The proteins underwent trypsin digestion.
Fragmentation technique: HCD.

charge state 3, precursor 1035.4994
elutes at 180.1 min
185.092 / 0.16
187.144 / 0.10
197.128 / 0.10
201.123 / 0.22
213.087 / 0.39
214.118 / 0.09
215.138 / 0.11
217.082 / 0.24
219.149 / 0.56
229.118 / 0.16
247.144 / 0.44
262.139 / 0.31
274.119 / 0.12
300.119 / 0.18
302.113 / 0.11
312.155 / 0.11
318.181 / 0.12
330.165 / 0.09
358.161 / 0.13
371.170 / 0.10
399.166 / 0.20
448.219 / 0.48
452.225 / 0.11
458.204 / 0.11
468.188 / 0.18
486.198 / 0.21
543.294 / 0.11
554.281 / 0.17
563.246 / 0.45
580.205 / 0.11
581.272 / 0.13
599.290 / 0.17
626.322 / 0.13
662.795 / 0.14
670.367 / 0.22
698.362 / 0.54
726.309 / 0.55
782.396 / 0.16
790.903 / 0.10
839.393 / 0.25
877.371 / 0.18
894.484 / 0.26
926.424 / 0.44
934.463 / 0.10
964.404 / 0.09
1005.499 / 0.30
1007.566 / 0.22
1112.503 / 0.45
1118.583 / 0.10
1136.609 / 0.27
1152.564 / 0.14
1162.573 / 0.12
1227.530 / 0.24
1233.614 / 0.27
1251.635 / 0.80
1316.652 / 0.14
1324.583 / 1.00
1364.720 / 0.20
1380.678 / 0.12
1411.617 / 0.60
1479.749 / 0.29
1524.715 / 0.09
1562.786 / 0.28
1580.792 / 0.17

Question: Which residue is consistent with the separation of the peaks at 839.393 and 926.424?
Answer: The gap equals 87.031 and corresponds to serine (S), which has a residue mass of 87.032.

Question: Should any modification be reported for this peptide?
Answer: The answer is no.

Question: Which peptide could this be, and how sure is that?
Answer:
1. VFATAAHPVIEDLDTLSPDWSLYDWDK, 0.99

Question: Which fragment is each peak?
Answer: y10 (1324.58); b12 (1251.64); y11 (1411.62); a2 (219.15); y5 (726.31); b7 (698.36); y3 (448.22); y8 (1112.50); y4 (563.25); b2 (247.14); y7 (926.42); internal PD (213.09); y2 (262.14); b14 (1479.75); b15-H2O (1562.79); b12-H2O (1233.61); b11 (1136.61); b9 (894.48); y6 (839.39); y9 (1227.53); internal DT (217.08); internal LS (201.12); b10 (1007.57); a7 (670.37); internal SPDW (486.20); internal PDW (399.17); b13 (1364.72); internal SPD (300.12); b15 (1580.79); internal PVIED (554.28); internal SP (185.09); internal DL (229.12); y10 2+ (662.80); b12 2+ (626.32); internal IED (358.16); b3 (318.18); internal WS (274.12); b6-H2O (543.29); internal DW (302.11); internal LDT-H2O (312.16); internal TL (215.14); internal YDWD (580.21); internal TL-CO (187.14); b15 2+ (790.90); internal PV (197.13); internal LDT (330.17)